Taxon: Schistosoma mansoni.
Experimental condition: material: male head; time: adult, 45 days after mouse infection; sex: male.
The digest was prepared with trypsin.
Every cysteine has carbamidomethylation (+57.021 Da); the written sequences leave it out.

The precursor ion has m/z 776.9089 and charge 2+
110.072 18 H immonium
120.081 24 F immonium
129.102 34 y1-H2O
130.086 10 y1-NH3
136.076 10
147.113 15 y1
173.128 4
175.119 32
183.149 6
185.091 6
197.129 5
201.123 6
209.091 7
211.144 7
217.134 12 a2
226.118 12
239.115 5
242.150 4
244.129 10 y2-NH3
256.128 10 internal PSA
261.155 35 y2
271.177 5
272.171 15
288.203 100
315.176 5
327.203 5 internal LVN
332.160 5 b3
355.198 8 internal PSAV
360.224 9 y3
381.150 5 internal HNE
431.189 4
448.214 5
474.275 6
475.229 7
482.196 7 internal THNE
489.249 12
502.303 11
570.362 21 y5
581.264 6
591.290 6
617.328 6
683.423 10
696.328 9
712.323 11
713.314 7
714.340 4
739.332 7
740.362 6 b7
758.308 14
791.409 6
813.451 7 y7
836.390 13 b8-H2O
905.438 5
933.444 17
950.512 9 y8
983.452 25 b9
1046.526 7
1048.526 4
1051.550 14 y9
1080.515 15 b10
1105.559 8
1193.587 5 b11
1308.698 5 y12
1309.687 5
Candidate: FPSAVTHNEPLVNK
Conf.: 0.99
Elemental formula: C70H109N19O21
Calculated mass: 1551.8045 Da
Precursor error: -0.8 ppm
Intensity explained: 45%
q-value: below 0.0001
Residues whose order the peaks leave open: F1-P2, A4-V5, N8-E9